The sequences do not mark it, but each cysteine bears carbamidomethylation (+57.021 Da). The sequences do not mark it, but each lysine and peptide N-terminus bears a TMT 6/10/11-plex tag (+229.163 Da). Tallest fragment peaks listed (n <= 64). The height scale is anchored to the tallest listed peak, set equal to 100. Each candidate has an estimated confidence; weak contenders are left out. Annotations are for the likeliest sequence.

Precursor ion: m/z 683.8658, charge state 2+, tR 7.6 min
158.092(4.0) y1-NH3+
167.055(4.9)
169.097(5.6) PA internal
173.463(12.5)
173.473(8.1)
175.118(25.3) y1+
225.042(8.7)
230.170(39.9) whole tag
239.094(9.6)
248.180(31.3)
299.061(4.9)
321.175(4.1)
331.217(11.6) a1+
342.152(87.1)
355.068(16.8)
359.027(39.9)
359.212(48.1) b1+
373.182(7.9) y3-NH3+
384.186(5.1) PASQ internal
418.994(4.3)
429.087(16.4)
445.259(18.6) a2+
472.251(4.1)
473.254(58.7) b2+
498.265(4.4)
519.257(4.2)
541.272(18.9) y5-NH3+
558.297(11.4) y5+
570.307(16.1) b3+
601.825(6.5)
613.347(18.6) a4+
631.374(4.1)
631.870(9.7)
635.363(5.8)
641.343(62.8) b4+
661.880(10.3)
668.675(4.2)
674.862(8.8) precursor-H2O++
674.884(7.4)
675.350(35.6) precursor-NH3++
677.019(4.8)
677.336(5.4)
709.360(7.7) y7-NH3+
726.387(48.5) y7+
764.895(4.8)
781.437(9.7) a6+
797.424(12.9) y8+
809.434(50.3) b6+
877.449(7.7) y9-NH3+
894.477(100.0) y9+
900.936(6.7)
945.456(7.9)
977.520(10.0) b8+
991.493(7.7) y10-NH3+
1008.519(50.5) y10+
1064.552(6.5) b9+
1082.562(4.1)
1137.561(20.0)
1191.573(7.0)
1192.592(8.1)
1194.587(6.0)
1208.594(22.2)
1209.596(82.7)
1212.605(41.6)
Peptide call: ENPAPAPASQR (prob. 0.99)
Calculated mass: 1365.7204 Da
Precursor mass error: -2.4 ppm
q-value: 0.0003
Organism: Chaetomium thermophilum
Precursor neutral mass: 1365.717 Da

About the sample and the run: In terms of species, the sample is from Thermochaetoides thermophila. Sample conditions: strain: CGMCC 3.17990; material: mycelium; medium: CCM medium; time: 3 days growth; temperature: 30, 50 and 55 °C mixed in one TMT set; fraction: 8. Peptides were generated by digestion with trypsin. Tandem mass spectra were obtained on Q Exactive Plus by means of HCD fragmentation.